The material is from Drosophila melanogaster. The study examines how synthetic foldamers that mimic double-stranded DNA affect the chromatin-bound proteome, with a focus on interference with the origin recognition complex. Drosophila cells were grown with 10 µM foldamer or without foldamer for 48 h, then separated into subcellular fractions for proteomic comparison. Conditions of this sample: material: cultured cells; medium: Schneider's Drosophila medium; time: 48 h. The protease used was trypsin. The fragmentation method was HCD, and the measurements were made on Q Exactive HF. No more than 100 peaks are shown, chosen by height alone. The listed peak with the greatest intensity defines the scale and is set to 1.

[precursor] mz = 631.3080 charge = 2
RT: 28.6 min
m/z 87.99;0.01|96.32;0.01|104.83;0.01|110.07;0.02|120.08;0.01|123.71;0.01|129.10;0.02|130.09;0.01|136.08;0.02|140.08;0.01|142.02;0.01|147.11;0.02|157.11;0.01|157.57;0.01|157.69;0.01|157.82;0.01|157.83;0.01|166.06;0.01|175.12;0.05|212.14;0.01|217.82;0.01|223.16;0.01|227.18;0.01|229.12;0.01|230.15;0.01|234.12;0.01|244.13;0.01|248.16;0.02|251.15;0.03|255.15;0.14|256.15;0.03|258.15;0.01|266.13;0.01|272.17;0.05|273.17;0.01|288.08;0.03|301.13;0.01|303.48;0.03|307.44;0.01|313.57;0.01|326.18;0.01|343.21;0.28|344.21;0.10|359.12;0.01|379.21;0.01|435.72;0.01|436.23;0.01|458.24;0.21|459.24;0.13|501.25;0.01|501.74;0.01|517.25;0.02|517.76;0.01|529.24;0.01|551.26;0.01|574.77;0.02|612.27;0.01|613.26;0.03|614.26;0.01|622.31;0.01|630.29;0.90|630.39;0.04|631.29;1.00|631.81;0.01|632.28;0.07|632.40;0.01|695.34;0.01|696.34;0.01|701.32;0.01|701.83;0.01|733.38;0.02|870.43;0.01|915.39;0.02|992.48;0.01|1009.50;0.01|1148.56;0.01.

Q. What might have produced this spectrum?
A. {"LDYHQEEVTK": "confident, 99%"}

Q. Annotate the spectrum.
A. 147.11 y1+; 248.16 y2+; 733.38 y6+; 870.43 y7+; 435.72 y7++; 517.25 y8++; 574.77 y9++; 229.12 b2+; 529.24 b4+; 915.39 b7+; 129.10 y1-H2O+; 130.09 y1-NH3+; 230.15 y2-H2O+; 501.25 a4+; 622.31 p-H2O++; 110.07 H immonium; 136.08 Y immonium; 517.76 y8++ iso1

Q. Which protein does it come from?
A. SD01637p (Paip1, Q7K581), residues 355 to 364.

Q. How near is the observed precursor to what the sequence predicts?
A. Since the calculated m/z is 631.3066, the error works out to +2.2 ppm.

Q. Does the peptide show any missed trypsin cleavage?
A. No, none.

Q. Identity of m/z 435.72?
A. The ion observed at m/z 435.72 is y7++. It represents the last 7 residues (HQEEVTK), charge 2+.